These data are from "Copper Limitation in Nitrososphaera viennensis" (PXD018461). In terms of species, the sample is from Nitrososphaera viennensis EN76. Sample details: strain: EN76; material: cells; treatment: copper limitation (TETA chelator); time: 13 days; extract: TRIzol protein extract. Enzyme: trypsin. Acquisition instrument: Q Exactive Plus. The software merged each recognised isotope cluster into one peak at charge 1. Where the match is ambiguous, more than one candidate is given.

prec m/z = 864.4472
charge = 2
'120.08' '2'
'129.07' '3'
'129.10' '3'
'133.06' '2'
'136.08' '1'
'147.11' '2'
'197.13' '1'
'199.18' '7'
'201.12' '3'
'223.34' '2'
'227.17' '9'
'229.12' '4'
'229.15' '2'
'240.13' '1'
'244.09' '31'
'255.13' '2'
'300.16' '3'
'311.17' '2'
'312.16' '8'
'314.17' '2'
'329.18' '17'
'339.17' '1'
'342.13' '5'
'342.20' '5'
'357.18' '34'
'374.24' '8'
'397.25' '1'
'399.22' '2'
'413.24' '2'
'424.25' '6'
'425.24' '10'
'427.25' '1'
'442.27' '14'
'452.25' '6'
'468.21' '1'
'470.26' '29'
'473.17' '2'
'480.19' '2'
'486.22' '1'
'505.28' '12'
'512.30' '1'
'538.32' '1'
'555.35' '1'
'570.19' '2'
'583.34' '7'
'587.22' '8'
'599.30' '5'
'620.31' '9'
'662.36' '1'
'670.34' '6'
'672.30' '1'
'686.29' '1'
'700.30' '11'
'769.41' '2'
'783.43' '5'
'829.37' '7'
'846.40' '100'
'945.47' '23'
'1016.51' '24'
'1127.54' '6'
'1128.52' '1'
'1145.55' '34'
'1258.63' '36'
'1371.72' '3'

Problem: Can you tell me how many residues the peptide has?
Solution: It has 16 residues.

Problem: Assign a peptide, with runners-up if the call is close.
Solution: GADLLIEAVPEDMNLK (prob. 99%)

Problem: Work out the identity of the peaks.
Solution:
| m/z | ion |
|---|---|
| 129.07 | b2 |
| 129.10 | y1-H2O |
| 147.11 | y1 |
| 197.13 | VP internal |
| 199.18 | LL-CO internal |
| 201.12 | DL-CO internal |
| 227.17 | LL internal |
| 229.12 | DL internal |
| 244.09 | b3 |
| 300.16 | ADL internal |
| 314.17 | IEA internal |
| 329.18 | a4 |
| 339.17 | b4-H2O |
| 342.13 | PED internal |
| 342.20 | DLL internal |
| 357.18 | b4 |
| 374.24 | y3 |
| 413.24 | ADLL internal |
| 427.25 | LIEA internal |
| 442.27 | a5 |
| 452.25 | b5-H2O |
| 470.26 | b5 |
| 473.17 | PEDM internal |
| 505.28 | y4 |
| 555.35 | a6 |
| 583.34 | b6 |
| 587.22 | PEDMN internal |
| 620.31 | y5 |
| 700.30 | PEDMNL internal |
| 783.43 | b8 |
| 829.37 | y7-NH3 |
| 846.40 | y7 |
| 945.47 | y8 |
| 1016.51 | y9 |
| 1127.54 | y10-H2O |
| 1128.52 | y10-NH3 |
| 1145.55 | y10 |
| 1258.63 | y11 |
| 1371.72 | y12 |

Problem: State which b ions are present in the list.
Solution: b2, b3, b4, b5, b6 and b8.

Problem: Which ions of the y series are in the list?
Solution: y1, y3, y4, y5, y7, y8, y9, y10, y11 and y12.

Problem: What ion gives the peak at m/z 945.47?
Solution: m/z 945.47 is due to y8, that is, the last 8 residues (VPEDMNLK), charge 1+.

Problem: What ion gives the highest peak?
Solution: mz=846.40; ion=y7; description=the last 7 residues (PEDMNLK), charge 1+